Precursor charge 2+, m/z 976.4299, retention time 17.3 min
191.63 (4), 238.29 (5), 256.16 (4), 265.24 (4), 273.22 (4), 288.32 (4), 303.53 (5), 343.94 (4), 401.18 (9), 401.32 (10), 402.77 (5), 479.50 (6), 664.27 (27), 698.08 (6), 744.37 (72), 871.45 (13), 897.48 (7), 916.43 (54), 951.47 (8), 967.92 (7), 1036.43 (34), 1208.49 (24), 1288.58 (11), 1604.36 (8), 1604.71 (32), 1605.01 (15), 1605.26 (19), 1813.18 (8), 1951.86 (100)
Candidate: DRYNDEKDGDGGAAAGGAGR (confidence 60%); else another sequence or form (confidence 40%)
Peak labels:
191.63 4 none
238.29 5 none
256.16 4 none
265.24 4 none
273.22 4 none
288.32 4 none
303.53 5 none
343.94 4 none
401.18 9 none
401.32 10 none
402.77 5 none
479.50 6 none
664.27 27 b5
698.08 6 none
744.37 72 y10
871.45 13 none
897.48 7 none
916.43 54 y12
951.47 8 none
967.92 7 prec-NH3^2
1036.43 34 b8
1208.49 24 b10
1288.58 11 y15
1604.36 8 none
1604.71 32 none
1605.01 15 none
1605.26 19 none
1813.18 8 none
1951.86 100 prec

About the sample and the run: The sample was prepared from Schistosoma mansoni. Digestion: trypsin.